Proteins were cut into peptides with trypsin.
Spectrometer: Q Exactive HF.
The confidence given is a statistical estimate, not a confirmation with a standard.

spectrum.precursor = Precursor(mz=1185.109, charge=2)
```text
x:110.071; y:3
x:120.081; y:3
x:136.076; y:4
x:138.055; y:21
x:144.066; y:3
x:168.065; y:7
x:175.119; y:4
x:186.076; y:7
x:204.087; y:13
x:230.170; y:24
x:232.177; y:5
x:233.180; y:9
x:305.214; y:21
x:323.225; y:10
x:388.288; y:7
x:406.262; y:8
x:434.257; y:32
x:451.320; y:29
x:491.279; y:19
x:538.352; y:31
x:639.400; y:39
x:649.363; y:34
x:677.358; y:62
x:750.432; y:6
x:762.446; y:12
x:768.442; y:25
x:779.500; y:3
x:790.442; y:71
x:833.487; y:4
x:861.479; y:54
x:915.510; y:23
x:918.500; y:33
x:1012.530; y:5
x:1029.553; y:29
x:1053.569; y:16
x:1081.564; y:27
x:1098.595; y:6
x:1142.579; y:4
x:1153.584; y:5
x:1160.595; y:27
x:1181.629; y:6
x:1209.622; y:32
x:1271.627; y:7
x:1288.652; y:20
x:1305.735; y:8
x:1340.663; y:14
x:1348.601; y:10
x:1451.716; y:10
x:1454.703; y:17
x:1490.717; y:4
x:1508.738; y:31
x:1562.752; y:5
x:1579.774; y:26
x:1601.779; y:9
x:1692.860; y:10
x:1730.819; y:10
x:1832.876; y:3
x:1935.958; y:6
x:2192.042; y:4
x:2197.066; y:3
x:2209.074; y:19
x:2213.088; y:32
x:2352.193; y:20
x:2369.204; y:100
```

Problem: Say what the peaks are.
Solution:
- 120.081: F immonium
- 136.076: Y immonium
- 305.214: cleaved tag
- 406.262: a1
- 434.257: b1
- 451.320: y1
- 491.279: b2
- 538.352: y2
- 639.400: y3
- 649.363: a3
- 677.358: b3
- 750.432: y4-H2O
- 762.446: a4
- 768.442: y4
- 790.442: b4
- 833.487: a5
- 861.479: b5
- 915.510: y5
- 918.500: b6
- 1012.530: y6-NH3
- 1029.553: y6
- 1053.569: a7
- 1081.564: b7
- 1142.579: y7-H2O
- 1160.595: y7
- 1181.629: a8
- 1209.622: b8
- 1271.627: y8-NH3
- 1288.652: y8
- 1340.663: b9
- 1451.716: y9
- 1454.703: b10
- 1490.717: y10-H2O
- 1508.738: y10
- 1562.752: y11-NH3
- 1579.774: y11
- 1601.779: b11
- 1692.860: y12
- 1730.819: b12
- 1935.958: y14
- 2369.204: parent

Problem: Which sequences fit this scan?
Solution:
- [TMTpro]-EGWLAGYQMNFETSK[TMTpro] | 99%

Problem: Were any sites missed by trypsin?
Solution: None present.

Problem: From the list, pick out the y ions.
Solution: y1, y2, y3, y4, y5, y6, y7, y8, y9, y10, y11, y12 and y14.